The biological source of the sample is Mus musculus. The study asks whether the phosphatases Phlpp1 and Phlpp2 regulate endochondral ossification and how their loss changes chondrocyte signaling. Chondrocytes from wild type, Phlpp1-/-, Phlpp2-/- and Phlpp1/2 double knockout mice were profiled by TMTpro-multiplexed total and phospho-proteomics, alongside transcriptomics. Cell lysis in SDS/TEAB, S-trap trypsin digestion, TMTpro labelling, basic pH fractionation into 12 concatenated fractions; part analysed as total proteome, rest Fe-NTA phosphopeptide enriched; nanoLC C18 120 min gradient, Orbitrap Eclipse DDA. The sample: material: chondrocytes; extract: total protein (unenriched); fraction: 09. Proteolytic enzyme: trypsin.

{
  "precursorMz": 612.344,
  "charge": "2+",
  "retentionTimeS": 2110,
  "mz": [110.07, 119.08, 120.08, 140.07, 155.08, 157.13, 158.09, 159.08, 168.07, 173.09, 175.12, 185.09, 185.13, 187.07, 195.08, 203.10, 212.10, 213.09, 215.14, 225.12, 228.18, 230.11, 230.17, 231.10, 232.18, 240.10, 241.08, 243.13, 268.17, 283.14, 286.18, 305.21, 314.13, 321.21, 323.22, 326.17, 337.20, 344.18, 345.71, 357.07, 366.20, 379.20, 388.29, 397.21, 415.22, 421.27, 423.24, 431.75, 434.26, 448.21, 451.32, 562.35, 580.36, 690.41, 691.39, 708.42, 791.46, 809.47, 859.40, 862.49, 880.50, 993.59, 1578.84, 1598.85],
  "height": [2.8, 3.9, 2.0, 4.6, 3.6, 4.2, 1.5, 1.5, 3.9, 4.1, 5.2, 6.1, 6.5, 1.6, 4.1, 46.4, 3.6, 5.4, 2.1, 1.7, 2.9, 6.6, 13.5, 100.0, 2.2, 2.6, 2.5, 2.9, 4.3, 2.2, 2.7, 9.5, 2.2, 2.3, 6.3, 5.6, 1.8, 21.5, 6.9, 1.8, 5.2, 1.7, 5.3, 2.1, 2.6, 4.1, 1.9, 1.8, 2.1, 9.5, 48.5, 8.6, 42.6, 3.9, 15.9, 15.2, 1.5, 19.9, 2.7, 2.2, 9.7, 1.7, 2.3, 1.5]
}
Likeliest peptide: TELATQEK[+304.2071]
Certainty: very high, 99%
Lower-ranked matches: none close
Calculated mass: 1222.6730 Da | Cleavages seen: 6 of 7 | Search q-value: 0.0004 | Protein match: Plectin (Plec, Q9QXS1) | Precursor neutral mass: 1222.673 Da
What each peak is: 155.08 is int(AT-18), 157.13 is int(LA-28), 173.09 is int(AT), 185.13 is int(LA), 203.10 is a2, 212.10 is int(TQ-18), 213.09 is b2-18, 215.14 is int(EL-28), 225.12 is int(EL-18), 230.11 is int(TQ), 231.10 is b2, 243.13 is int(EL), 268.17 is int(LAT-18), 286.18 is int(LAT), 305.21 is intact tag, 326.17 is b3-18, 344.18 is b3, 397.21 is b4-18, 415.22 is b4, 431.75 is y5-18^2+, 451.32 is y1, 562.35 is y2-18, 580.36 is y2, 690.41 is y3-18, 691.39 is y3-17, 708.42 is y3, 791.46 is y4-18, 809.47 is y4, 862.49 is y5-18, 880.50 is y5, 993.59 is y6